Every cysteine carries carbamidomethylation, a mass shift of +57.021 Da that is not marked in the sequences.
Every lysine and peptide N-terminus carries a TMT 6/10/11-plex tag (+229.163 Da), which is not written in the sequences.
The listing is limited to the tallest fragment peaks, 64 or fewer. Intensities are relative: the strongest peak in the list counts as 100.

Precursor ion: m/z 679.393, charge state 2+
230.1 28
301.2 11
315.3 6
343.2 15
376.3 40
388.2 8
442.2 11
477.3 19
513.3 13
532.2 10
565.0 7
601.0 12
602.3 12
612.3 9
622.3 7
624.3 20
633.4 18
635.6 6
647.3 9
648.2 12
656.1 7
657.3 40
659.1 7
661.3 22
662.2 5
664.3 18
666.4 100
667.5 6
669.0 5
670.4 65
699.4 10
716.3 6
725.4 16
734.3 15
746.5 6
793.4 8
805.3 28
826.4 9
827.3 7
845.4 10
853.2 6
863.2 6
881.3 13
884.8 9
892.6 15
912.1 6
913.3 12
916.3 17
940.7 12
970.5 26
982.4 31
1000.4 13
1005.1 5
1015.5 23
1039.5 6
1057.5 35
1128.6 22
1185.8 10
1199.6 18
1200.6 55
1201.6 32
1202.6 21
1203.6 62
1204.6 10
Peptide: ASGSTTFTK - almost certain
Modifications: only the fixed ones
Calculated monoisotopic mass: 1356.7655 Da
Explained intensity: 32%
Protein match: Pre-mRNA-processing-splicing factor 8 (PRPF8, Q6P2Q9)
Protein's organism: Homo sapiens
Measured neutral mass: 1356.771 Da
Termini: one end was not made by the enzyme
Residues the ladder does not order: none
Annotation:
- y1, 376.3
- y2, 477.3
- y3, 624.3
- y4, 725.4
- y5, 826.4
- y6, 913.3
- y7, 970.5
- y8, 1057.5
- b1, 301.2
- b2, 388.2
- b4, 532.2
- b5, 633.4
- b6, 734.3
- b7, 881.3
- b8, 982.4
- y8-H2O, 1039.5
- b6-H2O, 716.3
- precursor-H2O^2+, 670.4

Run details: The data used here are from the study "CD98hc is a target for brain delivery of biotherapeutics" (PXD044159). The sample is from Homo sapiens. The study engineers an Fc-based transport vehicle binding CD98hc (SLC3A2) to carry antibodies across the blood-brain barrier, and characterises its kinetics and biodistribution in knock-in mice and cynomolgus monkeys. These runs are TMT-multiplexed proteomics of isolated brain vessels (capillaries), likely used to profile membrane transporter targets such as CD98hc at the blood-brain barrier. The runs are two TMT sets, each split into 8 high-pH fractions. The protein sample was treated with trypsin for digestion. Spectra were recorded on Orbitrap Fusion using CID fragmentation. Low-resolution MS/MS; allow 0.5 m/z on fragment masses.